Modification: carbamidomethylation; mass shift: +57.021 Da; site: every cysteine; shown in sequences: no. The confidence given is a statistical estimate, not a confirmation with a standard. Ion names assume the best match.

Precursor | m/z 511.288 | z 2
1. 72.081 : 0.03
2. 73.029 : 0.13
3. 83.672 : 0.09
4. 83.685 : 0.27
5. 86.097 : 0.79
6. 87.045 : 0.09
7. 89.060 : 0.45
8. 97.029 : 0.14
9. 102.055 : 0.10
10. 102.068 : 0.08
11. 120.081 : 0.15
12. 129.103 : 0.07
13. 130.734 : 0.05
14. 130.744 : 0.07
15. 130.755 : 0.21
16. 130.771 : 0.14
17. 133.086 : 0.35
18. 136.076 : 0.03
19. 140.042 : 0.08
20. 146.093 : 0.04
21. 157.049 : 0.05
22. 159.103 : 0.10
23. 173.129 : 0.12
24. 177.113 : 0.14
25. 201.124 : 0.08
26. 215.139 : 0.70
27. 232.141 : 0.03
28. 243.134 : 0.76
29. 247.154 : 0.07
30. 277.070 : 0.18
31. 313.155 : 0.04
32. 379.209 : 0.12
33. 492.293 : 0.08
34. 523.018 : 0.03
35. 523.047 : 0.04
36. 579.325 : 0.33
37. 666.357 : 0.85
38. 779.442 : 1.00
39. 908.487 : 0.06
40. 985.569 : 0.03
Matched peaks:
* 86.097 = immonium L/I
* 102.055 = immonium E
* 120.081 = immonium F
* 173.129 = internal LS-CO
* 201.124 = internal LS
* 215.139 = a2+
* 232.141 = y2+
* 243.134 = b2+
* 379.209 = y3+
* 492.293 = y4+
* 579.325 = y5+
* 666.357 = y6+
* 779.442 = y7+
* 908.487 = y8+
Likeliest peptide: LELSSIFGR
ID confidence: 99%
Modified residues: none
Explained intensity: 63%
Backbone bonds with an ion: 7 of 8
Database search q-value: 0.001
Measured neutral mass: 1020.561 Da
Stretches of unproven order: G8-R9

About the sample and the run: The sample comes from Homo sapiens. The spectra come from peptides that were not subjected to protease digestion. Instrument used: Q Exactive HF.